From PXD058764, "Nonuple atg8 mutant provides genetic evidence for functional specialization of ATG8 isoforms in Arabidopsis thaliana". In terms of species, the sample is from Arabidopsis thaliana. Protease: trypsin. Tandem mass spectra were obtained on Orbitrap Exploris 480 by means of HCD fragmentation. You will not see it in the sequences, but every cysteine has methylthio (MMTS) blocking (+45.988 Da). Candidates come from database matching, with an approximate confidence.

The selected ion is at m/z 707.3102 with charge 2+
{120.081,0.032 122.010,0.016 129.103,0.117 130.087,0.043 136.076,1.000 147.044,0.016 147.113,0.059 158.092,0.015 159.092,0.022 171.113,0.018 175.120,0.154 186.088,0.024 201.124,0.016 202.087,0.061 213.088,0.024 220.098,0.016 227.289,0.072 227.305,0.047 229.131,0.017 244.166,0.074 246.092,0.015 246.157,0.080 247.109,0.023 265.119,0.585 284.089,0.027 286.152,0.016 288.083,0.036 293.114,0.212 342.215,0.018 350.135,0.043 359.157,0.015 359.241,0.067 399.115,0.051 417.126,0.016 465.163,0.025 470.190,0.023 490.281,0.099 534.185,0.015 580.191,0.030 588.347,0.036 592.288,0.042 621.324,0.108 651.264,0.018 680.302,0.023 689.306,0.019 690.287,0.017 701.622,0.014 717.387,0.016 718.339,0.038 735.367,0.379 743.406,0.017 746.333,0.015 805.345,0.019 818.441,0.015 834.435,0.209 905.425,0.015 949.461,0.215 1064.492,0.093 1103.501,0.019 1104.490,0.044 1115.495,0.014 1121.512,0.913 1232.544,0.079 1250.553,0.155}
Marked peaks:
* 175.12 = y1
* 246.16 = y2
* 359.24 = y3
* 490.28 = y4
* 621.32 = y5
* 735.37 = y6
* 834.44 = y7
* 949.46 = y8
* 1064.49 = y9
* 1121.51 = y10
* 1250.55 = y11
* 293.11 = b2
* 350.14 = b3
* 465.16 = b4
* 580.19 = b5
* 158.09 = y1-17
* 229.13 = y2-17
* 342.22 = y3-17
* 718.34 = y6-17
* 1103.50 = y10-18
* 1104.49 = y10-17
* 1232.54 = y11-18
* 265.12 = a2
* 246.09 = int NM
* 288.08 = int GDD
* 417.13 = int EGDD
* 136.08 = imm Y
Assignment: YEGDDVNMMLAR
Match probability: 0.99
Alternatives: nothing close
Modified residues: none | Chemical formula: C58H92N16O21S2 | Theoretical neutral mass: 1412.6064 Da | Backbone bonds with an ion: 11 of 11 | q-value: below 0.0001